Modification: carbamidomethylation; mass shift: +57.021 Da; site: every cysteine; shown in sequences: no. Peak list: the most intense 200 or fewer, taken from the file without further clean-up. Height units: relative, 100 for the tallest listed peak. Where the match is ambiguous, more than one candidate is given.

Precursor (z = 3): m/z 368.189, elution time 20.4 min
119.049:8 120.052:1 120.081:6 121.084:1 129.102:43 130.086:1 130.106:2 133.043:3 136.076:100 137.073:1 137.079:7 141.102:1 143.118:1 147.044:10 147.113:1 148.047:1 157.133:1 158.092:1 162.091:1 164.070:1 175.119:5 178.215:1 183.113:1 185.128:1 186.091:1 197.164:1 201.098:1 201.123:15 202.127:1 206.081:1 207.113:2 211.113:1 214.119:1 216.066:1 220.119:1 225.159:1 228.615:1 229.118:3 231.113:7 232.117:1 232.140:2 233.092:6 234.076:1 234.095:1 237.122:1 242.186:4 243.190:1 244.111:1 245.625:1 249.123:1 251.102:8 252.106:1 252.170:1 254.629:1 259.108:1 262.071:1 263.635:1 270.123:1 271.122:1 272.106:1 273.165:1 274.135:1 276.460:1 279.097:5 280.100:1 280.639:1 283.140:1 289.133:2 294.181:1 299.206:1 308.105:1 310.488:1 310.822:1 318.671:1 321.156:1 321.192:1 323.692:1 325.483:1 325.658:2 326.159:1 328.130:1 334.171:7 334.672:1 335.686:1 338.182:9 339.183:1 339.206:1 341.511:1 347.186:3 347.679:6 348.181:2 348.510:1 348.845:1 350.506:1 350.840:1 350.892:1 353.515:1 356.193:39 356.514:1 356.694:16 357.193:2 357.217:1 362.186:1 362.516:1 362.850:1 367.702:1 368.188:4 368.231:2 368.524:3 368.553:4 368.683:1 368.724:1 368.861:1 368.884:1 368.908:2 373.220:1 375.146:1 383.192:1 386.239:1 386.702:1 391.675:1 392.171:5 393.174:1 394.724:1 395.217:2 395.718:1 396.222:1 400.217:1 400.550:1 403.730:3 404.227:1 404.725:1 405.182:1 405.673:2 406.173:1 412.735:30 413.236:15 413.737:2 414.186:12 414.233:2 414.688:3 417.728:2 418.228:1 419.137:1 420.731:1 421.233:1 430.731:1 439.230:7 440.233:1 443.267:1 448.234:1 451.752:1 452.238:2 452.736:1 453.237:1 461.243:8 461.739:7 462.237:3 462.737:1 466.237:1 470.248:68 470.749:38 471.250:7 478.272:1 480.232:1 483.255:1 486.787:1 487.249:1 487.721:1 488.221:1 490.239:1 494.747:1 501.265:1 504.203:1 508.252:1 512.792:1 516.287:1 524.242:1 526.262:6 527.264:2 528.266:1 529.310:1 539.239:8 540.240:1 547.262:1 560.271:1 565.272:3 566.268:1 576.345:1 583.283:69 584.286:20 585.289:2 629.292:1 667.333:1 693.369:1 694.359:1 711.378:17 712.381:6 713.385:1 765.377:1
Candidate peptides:
  YDLKGSTYR, probability 99%
PTMs: none
Backbone bonds with an ion: 8 of 8
Observed mass: 1101.545 Da
Order taken from the database: none
Explained peaks: 136.076 is immonium Y, 137.079 is immonium Y iso1, 158.092 is y1-NH3, 175.119 is y1, 201.123 is internal DL-CO, 202.127 is internal DL-CO iso1, 211.113 is y3-H2O²⁺, 220.119 is y3²⁺, 229.118 is internal DL, 242.186 is internal LK, 243.190 is internal LK iso1, 251.102 is a2, 252.106 is a2 iso1, 254.629 is y4-H2O²⁺, 263.635 is y4²⁺, 279.097 is b2, 280.100 is b2 iso1, 280.639 is b5-NH3²⁺, 283.140 is y5-H2O²⁺, 299.206 is internal LKG, 321.156 is y2-NH3, 338.182 is y2, 339.183 is y2 iso1, 347.186 is y6-H2O²⁺, 347.679 is y6-NH3²⁺, 348.181 is y6-NH3²⁺ iso1, 356.193 is y6²⁺, 356.694 is y6²⁺ iso1, 357.193 is y6²⁺ iso2, 362.186 is precursor-H2O³⁺, 368.188 is precursor³⁺, 368.524 is precursor³⁺ iso1, 383.192 is b7²⁺, 386.239 is internal LKGS, 403.730 is y7-H2O²⁺, 412.735 is y7²⁺, 413.236 is y7²⁺ iso1, 413.737 is y7²⁺ iso2, 414.233 is internal DLKG, 439.230 is y3, 440.233 is y3 iso1, 461.243 is y8-H2O²⁺, 461.739 is y8-NH3²⁺, 462.237 is y8-NH3²⁺ iso1, 462.737 is y8-NH3²⁺ iso2, 470.248 is y8²⁺, 470.749 is y8²⁺ iso1, 471.250 is y8²⁺ iso2, 508.252 is y4-H2O, 526.262 is y4, 527.264 is y4 iso1, 528.266 is y4 iso2, 560.271 is b5-NH3, 565.272 is y5-H2O, 583.283 is y5, 584.286 is y5 iso1, 585.289 is y5 iso2, 693.369 is y6-H2O, 711.378 is y6, 712.381 is y6 iso1, 713.385 is y6 iso2, 765.377 is b7

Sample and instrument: Recorded for this sample: run type: standard. Fragmentation = HCD. Sample: chemically synthesised peptides.